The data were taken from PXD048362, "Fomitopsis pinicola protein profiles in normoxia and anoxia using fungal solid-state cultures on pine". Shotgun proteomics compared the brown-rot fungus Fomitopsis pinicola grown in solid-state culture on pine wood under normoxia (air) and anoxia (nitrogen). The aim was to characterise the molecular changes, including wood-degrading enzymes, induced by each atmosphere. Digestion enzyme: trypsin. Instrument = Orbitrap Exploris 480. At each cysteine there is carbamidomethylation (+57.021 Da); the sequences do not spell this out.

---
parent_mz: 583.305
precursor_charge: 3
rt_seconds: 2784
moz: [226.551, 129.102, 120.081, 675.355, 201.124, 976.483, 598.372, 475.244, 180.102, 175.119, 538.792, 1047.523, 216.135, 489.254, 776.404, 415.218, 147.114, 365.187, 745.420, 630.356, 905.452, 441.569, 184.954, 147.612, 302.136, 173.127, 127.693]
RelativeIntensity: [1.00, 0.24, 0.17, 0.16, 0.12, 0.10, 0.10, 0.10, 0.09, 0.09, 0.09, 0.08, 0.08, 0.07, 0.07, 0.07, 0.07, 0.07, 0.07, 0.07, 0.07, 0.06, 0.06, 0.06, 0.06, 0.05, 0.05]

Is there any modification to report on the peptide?
No, none to report.

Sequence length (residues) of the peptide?
16 residues long.

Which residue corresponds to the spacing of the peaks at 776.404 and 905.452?
The match is glutamate (E): gap 129.048, residue mass 129.043.

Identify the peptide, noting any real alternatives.
SKSDVLAAAETSLYHR
Chance of being right: 0.99

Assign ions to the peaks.
175.119 y1
475.244 y3
675.355 y5
776.404 y6
905.452 y7
976.483 y8
1047.523 y9
216.135 b2
630.356 b6
302.136 internal SDV
415.218 internal SDVL

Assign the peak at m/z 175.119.
The peak at m/z 175.119 is the ion y1, which here means the last residue (R), charge 1+.